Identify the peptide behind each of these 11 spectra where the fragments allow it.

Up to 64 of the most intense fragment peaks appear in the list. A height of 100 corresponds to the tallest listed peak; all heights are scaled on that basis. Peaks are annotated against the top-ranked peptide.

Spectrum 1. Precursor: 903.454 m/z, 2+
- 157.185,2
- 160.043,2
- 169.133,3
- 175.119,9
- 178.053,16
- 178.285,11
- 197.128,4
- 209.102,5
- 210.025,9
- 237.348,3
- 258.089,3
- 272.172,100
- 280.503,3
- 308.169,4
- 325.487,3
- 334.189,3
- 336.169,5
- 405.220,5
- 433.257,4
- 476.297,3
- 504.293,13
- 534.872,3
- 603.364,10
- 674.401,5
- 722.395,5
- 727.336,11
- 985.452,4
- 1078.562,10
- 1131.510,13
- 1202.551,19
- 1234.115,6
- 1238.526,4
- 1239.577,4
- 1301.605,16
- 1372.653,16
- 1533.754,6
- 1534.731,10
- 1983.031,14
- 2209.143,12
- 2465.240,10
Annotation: 175.12 [y1 +R] | 272.17 [y2 +P] | 727.34 [y6] | 1131.51 [y9 +FQE] | 1202.55 [y10 +A] | 1301.61 [y11 +V] | 1372.65 [y12 +A] | 197.13 [b2 +VP] | 433.26 [b4 +VH] | 504.29 [b5 +A] | 603.36 [b6 +V] | 674.40 [b7 +A] | 1078.56 [b10 +FQE] | 1533.75 [b14] | 169.13 [a2] | 476.30 [a5] | 209.10 [HA internal] | 308.17 [VHA internal] | 334.19 [PVH internal]
Top hit: VPVHAVAFQEPENDPR via the M+1 peak - very strong, 99%

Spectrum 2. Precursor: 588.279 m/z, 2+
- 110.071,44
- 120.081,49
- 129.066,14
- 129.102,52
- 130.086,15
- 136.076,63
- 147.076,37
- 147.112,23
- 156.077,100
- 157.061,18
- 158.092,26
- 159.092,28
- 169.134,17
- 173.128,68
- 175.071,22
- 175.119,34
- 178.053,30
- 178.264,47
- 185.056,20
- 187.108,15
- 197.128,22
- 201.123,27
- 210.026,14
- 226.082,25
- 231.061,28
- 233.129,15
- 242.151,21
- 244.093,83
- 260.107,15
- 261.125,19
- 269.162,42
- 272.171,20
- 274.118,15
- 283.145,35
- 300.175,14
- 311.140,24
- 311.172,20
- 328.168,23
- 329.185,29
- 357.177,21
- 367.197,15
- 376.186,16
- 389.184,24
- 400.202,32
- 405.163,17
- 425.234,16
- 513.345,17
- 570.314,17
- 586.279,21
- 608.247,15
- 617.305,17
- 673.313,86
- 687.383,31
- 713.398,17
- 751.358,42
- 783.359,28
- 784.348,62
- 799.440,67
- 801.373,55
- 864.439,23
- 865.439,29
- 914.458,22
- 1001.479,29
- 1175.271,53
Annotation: 156.08 [y1 +H] | 269.16 [y2 +L] | 400.20 [y3 +M] | 586.28 [y4 +W] | 673.31 [y5 +S] | 801.37 [y6 +Q] | 914.46 [y7 +I] | 1001.48 [y8 +S] | 175.07 [b2 +SS] | 783.36 [y6-H2O] | 784.35 [y6-NH3] | 157.06 [b2-H2O] | 244.09 [b3-H2O] | 357.18 [b4-H2O] | 147.08 [a2] | 311.17 [SIQ-H2O internal] | 329.19 [SIQ internal] | 110.07 [immonium H] | 159.09 [immonium W]
Top hit: SSSIQSWMLH - very strong, 99%

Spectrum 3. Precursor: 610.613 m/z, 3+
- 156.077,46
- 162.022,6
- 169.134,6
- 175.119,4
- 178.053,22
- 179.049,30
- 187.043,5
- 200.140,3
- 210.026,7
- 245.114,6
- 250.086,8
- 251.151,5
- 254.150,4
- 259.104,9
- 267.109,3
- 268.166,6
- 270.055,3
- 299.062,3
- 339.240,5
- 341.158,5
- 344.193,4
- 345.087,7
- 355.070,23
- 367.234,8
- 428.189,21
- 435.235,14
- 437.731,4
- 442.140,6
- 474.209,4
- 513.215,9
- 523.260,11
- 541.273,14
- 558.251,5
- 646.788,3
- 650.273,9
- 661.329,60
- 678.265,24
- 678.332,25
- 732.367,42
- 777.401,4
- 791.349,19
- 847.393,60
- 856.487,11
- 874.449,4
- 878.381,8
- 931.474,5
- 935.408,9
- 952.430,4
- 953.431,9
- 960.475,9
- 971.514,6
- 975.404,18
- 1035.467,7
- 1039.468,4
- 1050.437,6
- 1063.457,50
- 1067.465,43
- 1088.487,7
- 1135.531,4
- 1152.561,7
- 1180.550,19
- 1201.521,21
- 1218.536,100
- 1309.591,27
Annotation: 179.05 [y1 +C[Carbamidomethyl]] | 250.09 [y2 +A] | 953.43 [b9] | 1067.47 [b10 +N] | 1180.55 [b11 +I] | 1309.59 [b12 +E] | 935.41 [b9-H2O] | 1050.44 [b10-NH3] | 646.79 [b12-NH3++] | 1039.47 [a10] | 1152.56 [a11]
Top hit: TGVHHYSGNNIELGTAC[Carbamidomethyl] - strong, 90%

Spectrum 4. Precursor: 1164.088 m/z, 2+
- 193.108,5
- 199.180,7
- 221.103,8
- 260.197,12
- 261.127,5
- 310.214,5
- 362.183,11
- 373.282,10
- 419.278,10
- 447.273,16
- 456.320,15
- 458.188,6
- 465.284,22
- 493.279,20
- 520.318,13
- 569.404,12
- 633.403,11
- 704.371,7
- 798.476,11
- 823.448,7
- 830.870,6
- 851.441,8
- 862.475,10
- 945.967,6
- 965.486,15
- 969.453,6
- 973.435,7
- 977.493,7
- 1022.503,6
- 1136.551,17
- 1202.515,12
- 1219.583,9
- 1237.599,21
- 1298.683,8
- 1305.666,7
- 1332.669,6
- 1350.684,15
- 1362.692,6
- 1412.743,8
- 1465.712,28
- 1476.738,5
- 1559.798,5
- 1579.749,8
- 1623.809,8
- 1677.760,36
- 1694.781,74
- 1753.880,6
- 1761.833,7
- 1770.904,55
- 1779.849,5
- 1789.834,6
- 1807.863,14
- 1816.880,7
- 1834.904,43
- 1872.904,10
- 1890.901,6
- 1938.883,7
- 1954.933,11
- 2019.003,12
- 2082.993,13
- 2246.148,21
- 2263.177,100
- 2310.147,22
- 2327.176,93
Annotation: 260.20 [y2 +IK] | 373.28 [y3 +L] | 520.32 [y4 +M[Oxidation]] | 633.40 [y5 +I] | 862.48 [y7 +ND] | 977.49 [y8 +D] | 1305.67 [y11 +NTL] | 1362.69 [y12 +G] | 1476.74 [y13 +N] | 1623.81 [y14 +F] | 1834.90 [y16 +PN] | 493.28 [b4] | 704.37 [b6 +PN] | 851.44 [b7 +F] | 965.49 [b8 +N] | 1022.50 [b9 +G] | 1136.55 [b10 +N] | 1237.60 [b11 +T] | 1350.68 [b12 +L] | 1465.71 [b13 +D] | 1579.75 [b14 +N] | 1694.78 [b15 +D] | 1807.86 [b16 +I] | 456.32 [y4-CH4SO] | 569.40 [y5-CH4SO] | 798.48 [y7-CH4SO] | 1412.74 [y13-CH4SO] | 1770.90 [y16-CH4SO] | 1816.88 [y16-H2O] | 2082.99 [y18-H2O] | 1219.58 [b11-H2O] | 1332.67 [b12-H2O] | 1677.76 [b15-NH3] | 1890.90 [b17-CH4SO] | 199.18 [a2] | 465.28 [a4] | 823.45 [a7] | 2327.18 [parent] | 261.13 [IM[Oxidation] internal] | 458.19 [LDND internal]
Top hit: IIT[Formyl]HPNFNGNTLDNDIM[Oxidation]LIK - moderate, 75%

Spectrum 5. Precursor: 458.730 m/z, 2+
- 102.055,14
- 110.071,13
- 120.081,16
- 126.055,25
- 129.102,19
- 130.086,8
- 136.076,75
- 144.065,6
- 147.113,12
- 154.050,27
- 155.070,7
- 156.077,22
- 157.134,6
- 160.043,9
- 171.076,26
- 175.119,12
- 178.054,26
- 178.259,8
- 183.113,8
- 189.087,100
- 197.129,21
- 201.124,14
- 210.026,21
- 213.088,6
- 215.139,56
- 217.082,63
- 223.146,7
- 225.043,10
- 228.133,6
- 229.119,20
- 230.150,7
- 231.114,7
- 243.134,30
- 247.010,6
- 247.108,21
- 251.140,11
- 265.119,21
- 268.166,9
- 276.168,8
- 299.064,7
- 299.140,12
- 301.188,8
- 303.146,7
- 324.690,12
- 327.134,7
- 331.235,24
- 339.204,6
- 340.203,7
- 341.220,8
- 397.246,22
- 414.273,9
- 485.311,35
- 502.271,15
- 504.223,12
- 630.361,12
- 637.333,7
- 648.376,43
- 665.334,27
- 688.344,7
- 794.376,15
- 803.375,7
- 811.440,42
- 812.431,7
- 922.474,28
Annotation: 156.08 [y1 +H] | 303.15 [y2 +F] | 504.22 [y4 +SN] | 688.34 [y6 +AL] | 803.38 [y7 +D] | 229.12 [b2 +LD] | 201.12 [a2] | 110.07 [immonium H] | 120.08 [immonium F]
Top hit: LDALSNFH - moderate, 65%

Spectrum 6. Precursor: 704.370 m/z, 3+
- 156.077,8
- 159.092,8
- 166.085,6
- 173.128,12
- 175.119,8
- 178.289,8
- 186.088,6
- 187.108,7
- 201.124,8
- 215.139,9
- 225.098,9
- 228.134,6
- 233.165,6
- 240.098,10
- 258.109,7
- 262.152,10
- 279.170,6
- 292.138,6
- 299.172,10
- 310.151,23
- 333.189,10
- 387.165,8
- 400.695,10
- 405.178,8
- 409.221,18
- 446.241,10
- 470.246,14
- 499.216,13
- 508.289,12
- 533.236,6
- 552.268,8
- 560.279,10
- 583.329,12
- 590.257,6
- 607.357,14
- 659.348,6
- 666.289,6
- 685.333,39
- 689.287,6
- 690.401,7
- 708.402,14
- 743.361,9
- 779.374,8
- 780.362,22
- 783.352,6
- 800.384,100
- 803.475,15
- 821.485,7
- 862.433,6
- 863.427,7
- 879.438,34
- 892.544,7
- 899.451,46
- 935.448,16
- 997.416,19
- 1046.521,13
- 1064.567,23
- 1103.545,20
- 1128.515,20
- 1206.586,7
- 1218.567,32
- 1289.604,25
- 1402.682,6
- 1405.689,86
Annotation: 175.12 [y1 +R] | 262.15 [y2 +S] | 333.19 [y3 +A] | 470.25 [y4 +H] | 583.33 [y5 +I] | 743.36 [y6 +C[Carbamidomethyl]] | 800.38 [y7 +G] | 400.70 [y7++] | 899.45 [y8 +V] | 1046.52 [y9 +F] | 1103.55 [y10 +G] | 552.27 [y10++] | 1218.57 [y11 +D] | 1289.60 [y12 +A] | 1402.68 [y13 +L] | 310.15 [b3 +ATH] | 409.22 [b4 +V] | 508.29 [b5 +V] | 607.36 [b6 +V] | 708.40 [b7 +T] | 821.49 [b8 +L] | 1064.57 [b11 +ADG] | 783.35 [y7-NH3] | 292.14 [b3-H2O] | 690.40 [b7-H2O] | 803.48 [b8-H2O] | 173.13 [VT-CO internal] | 201.12 [VT internal] | 215.14 [TL internal]
Top hit: ATHVVVTLADGFVGC[Carbamidomethyl]IHASR via the M+1 peak - very strong, 99%

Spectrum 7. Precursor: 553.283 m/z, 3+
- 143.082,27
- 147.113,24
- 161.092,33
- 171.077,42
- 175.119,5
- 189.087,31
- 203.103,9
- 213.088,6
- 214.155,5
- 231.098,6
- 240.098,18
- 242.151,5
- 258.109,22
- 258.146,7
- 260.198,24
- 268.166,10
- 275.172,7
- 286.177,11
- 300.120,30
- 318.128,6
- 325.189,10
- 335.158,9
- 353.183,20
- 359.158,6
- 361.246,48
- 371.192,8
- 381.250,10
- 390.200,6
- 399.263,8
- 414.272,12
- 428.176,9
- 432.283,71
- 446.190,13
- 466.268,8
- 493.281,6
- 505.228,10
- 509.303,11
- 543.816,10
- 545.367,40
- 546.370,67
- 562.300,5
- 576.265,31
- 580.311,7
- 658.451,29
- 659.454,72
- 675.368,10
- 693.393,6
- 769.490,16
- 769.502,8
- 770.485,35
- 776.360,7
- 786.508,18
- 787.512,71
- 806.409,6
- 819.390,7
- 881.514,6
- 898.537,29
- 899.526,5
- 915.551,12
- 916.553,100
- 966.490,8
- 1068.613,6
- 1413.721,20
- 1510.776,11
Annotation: 147.11 [y1 +K] | 562.30 [y5]
Top hit: [Carbamidomethyl]-FPSLLTHNENMVAK - very weak, 20%; alternatively FPSLLTH[Carbamidomethyl]NENMVAK - very weak, 15%; alternatively FPSLLTHNE[Carbamidomethyl]NMVAK - very weak, 5%
The peaks do not settle the modification site.

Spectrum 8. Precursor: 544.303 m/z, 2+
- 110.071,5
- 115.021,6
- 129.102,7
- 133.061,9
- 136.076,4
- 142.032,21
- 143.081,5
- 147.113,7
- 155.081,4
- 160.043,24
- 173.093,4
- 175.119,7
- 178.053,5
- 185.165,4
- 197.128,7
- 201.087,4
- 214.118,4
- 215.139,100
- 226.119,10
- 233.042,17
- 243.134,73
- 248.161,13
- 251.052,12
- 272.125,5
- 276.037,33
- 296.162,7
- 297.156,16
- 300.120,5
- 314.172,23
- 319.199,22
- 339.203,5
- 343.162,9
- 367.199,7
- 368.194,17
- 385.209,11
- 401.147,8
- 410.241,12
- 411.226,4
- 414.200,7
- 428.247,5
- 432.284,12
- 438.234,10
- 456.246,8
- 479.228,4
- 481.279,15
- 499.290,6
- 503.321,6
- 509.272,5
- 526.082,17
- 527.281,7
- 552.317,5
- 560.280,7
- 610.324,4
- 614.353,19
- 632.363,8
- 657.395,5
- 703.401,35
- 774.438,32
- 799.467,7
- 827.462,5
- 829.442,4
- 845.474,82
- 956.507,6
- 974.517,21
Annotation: 147.11 [y1 +K] | 248.16 [y2 +T] | 319.20 [y3 +A] | 432.28 [y4 +L] | 503.32 [y5 +A] | 632.36 [y6 +T[Formyl]] | 703.40 [y7 +A] | 774.44 [y8 +A] | 845.47 [y9 +A] | 974.52 [y10 +E] | 243.13 [b2 +LE] | 314.17 [b3 +A] | 385.21 [b4 +A] | 456.25 [b5 +A] | 129.10 [y1-H2O] | 614.35 [y6-H2O] | 827.46 [y9-H2O] | 956.51 [y10-H2O] | 296.16 [b3-H2O] | 367.20 [b4-H2O] | 438.23 [b5-H2O] | 215.14 [a2] | 143.08 [AA internal] | 155.08 [AT-H2O internal] | 173.09 [AT internal] | 201.09 [EA internal] | 214.12 [AAA internal] | 272.13 [EAA internal] | 343.16 [EAAA internal]
Top hit: LEAAAT[Formyl]ALATK - strong, 90%

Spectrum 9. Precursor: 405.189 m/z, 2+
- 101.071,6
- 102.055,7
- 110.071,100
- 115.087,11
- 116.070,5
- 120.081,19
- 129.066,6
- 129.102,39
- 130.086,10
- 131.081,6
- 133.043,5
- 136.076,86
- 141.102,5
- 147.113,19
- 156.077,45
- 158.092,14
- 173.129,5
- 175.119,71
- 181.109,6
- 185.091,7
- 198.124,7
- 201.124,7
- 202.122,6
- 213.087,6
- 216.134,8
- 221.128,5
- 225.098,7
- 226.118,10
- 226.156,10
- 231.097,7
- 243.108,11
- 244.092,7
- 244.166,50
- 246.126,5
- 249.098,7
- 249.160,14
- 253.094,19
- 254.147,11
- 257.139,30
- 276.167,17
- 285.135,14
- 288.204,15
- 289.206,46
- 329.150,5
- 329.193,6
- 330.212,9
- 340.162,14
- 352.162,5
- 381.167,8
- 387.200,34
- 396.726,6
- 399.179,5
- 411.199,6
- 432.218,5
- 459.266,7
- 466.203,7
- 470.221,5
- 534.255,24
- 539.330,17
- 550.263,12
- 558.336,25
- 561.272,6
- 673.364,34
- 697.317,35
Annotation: 156.08 [y1 +H] | 243.11 [y2 +S] | 340.16 [y3 +P] | 411.20 [y4 +A] | 285.14 [b2 +HF] | 399.18 [b3 +N] | 470.22 [b4 +A] | 225.10 [y2-H2O] | 381.17 [b3-H2O] | 257.14 [a2] | 110.07 [immonium H] | 120.08 [immonium F]
Top hit: HFNAPSH - moderate, 65%

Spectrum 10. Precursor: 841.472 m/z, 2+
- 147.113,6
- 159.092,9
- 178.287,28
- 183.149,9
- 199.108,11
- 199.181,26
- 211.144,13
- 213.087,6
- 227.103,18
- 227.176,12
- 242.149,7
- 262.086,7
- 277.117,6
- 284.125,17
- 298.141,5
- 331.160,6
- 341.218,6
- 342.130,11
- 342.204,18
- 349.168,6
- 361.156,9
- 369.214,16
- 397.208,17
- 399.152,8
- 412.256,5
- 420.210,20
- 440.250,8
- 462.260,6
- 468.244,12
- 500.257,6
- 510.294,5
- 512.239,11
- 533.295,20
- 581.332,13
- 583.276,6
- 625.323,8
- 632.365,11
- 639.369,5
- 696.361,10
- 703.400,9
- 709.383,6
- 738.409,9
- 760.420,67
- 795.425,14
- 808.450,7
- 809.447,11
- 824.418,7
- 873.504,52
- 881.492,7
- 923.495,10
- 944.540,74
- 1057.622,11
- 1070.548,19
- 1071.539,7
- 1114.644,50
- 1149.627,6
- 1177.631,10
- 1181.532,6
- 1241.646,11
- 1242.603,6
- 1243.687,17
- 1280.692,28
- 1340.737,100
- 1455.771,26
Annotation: 147.11 [y1 +K] | 349.17 [y3 +S[Formyl]S] | 420.21 [y4 +A] | 533.30 [y5 +I] | 632.37 [y6 +V] | 703.40 [y7 +A] | 760.42 [y8 +G] | 873.50 [y9 +L] | 944.54 [y10 +A] | 1057.62 [y11 +L] | 1114.64 [y12 +G] | 1243.69 [y13 +E] | 1340.74 [y14 +P] | 1455.77 [y15 +D] | 227.18 [b2 +IL] | 342.20 [b3 +D] | 625.32 [b6 +PEG] | 738.41 [b7 +L] | 809.45 [b8 +A] | 331.16 [y3-H2O] | 199.18 [a2] | 199.11 [PE-CO internal] | 213.09 [DP internal] | 227.10 [PE internal] | 242.15 [GLA internal] | 284.13 [PEG internal] | 341.22 [LGAV internal] | 342.13 [DPE internal] | 397.21 [PEGL internal] | 399.15 [DPEG internal] | 468.24 [PEGLA internal] | 581.33 [PEGLAL internal]
Top hit: ILDPEGLALGAVIAS[Formyl]SK - weak, 45%; alternatively ILDPEGLALGAVIASS[Formyl]K - weak, 45%
The peaks do not settle the modification site.

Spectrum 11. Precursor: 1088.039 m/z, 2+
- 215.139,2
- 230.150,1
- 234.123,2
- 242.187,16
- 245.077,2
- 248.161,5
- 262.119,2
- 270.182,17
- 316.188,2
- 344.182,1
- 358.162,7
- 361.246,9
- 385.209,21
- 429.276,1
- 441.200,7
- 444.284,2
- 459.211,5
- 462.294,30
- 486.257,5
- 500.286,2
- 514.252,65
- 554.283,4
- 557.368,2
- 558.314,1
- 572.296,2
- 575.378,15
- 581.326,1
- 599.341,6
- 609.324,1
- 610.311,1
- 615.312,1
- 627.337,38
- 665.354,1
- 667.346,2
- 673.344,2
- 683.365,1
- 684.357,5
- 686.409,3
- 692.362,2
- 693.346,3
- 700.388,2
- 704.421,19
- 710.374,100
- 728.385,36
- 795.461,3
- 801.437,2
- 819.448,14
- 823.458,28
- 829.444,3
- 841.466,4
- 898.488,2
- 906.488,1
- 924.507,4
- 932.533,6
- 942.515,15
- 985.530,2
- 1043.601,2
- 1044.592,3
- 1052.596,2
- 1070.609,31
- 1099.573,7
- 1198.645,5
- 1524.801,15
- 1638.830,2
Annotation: 500.29 [y4] | 615.31 [y5 +D] | 728.39 [y6 +I] | 829.44 [y7 +T] | 985.53 [y9 +GV] | 1099.57 [y10 +N] | 1198.65 [y11 +V] | 1524.80 [y14 +PTQ] | 1638.83 [y15 +N] | 262.12 [b2 +NF] | 710.37 [y6-H2O] | 234.12 [a2] | 358.16 [IDE internal] | 441.20 [DEPV internal] | 459.21 [TIDE internal]
Top hit: NFSSTNPTQVNGVTIDEPVR - very strong, 99%

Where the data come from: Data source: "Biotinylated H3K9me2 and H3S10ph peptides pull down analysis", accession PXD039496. Source organism: Mus musculus. Digestion enzyme: trypsin. Source instrument: Orbitrap Fusion Lumos. Fragment m/z values are singly charged equivalents where a charge could be assigned, and as recorded otherwise.